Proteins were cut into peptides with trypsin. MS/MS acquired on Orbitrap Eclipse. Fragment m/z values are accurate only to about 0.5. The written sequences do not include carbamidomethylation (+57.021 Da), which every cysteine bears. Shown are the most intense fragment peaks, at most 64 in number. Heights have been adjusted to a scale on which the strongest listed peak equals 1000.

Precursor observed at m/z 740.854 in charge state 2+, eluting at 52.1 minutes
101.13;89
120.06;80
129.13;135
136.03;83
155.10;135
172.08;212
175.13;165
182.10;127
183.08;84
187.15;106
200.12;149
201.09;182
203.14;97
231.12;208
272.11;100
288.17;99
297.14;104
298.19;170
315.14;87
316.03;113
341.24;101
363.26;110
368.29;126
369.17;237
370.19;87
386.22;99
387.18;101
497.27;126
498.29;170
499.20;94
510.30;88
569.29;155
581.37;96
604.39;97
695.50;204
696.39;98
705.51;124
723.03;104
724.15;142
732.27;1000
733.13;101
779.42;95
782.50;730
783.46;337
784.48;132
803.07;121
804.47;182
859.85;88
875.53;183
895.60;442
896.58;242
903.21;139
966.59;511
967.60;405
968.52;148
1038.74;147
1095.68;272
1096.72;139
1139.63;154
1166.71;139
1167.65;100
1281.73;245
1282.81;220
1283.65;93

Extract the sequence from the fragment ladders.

The precursor has m/z 740.854 and charge 2+, which gives a neutral mass of 1479.693 Da.

The y series is read from the C-terminus and starts from water plus a proton (19.018):
y1 175.13: +156.11 = R
y3 363.26: +188.13 = a gap that fits G + M, or S + T (order open)
y4 510.30: +147.04 = F
y5 581.37: +71.07 = A
y6 695.50: +114.13 = N
y7 782.50: +87.00 = S
y8 895.60: +113.10 = L/I
y9 966.59: +70.99 = A
y10 1095.68: +129.09 = E
y11 1166.71: +71.03 = A
y12 1281.73: +115.02 = D
The whole peptide (MH+) lies 198.97 above the last y ion, matching a gap that fits A + K/Q (order open)

Take a proton (1.007) as the start and read the b series from the N-terminus:
b2 200.12: +199.11 = a gap that fits A + K/Q (order open)
b3 315.14: +115.02 = D
b4 386.22: +71.08 = A

These steps get as far as [gap 199.11]DAEALSNAF[gap 188.13]R, leaving the gaps open. L = Leu or Ile.

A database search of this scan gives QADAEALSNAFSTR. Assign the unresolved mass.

Gap 199.11 -> QA (199.096)
Gap 188.13 -> ST (188.080)
The peptide's calculated mass is 1479.695 Da.

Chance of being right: 0.99
Peaks accounted for:
175.13 → y1
363.26 → y3
510.30 → y4
581.37 → y5
695.50 → y6
782.50 → y7
895.60 → y8
966.59 → y9
1095.68 → y10
1166.71 → y11
1281.73 → y12
200.12 → b2
315.14 → b3
386.22 → b4
297.14 → b3-H2O
298.19 → b3-NH3
368.29 → b4-H2O
369.17 → b4-NH3
497.27 → b5-H2O
498.29 → b5-NH3
569.29 → b6-NH3
101.13 → a1
732.27 → prec-H2O++
120.06 → immonium F
696.39 → y6 isotope
783.46 → y7 isotope
896.58 → y8 isotope
1096.72 → y10 isotope
1167.65 → y11 isotope
1282.81 → y12 isotope